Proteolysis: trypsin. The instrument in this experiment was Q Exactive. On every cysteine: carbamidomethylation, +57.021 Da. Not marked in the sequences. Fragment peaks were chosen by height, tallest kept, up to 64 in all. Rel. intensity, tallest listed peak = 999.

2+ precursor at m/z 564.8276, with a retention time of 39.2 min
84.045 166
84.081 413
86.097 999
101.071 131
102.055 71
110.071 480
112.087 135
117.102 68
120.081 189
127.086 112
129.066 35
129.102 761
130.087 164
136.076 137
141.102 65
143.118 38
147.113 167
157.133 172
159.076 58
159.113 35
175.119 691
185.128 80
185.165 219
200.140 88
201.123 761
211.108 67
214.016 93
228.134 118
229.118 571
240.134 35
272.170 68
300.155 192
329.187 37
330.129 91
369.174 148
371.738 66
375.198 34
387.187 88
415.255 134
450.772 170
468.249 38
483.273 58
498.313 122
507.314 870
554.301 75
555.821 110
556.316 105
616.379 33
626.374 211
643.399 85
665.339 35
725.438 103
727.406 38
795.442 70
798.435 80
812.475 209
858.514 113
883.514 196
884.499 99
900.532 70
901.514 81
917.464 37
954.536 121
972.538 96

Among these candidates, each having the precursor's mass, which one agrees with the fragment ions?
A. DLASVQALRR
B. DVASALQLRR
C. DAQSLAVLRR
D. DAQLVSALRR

A, that is, DLASVQALRR. The number of matched b and y ions is 12 for A, 4 for B, 4 for C and 4 for D.

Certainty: 99%
Ions assigned:
| m/z | ion |
|---|---|
| 84.05 | Q-NH3 immonium |
| 86.10 | L/I immonium |
| 101.07 | Q immonium |
| 112.09 | R-NH3 immonium |
| 157.13 | LA-CO internal |
| 159.08 | AS internal |
| 175.12 | y1 |
| 185.13 | LA internal |
| 200.14 | VQ-CO internal |
| 201.12 | a2 |
| 211.11 | b2-H2O |
| 228.13 | VQ internal |
| 229.12 | b2 |
| 300.16 | b3 |
| 369.17 | b4-H2O |
| 371.74 | y6++ |
| 387.19 | b4 |
| 415.26 | y7++ |
| 450.77 | y8++ |
| 468.25 | b5-H2O |
| 498.31 | y4-NH3 |
| 507.31 | y9++ |
| 555.82 | parent-H2O++ |
| 556.32 | parent-NH3++ |
| 626.37 | y5-NH3 |
| 643.40 | y5 |
| 725.44 | y6-NH3 |
| 798.44 | b8 |
| 812.48 | y7-NH3 |
| 883.51 | y8-NH3 |
| 900.53 | y8 |
| 954.54 | b9 |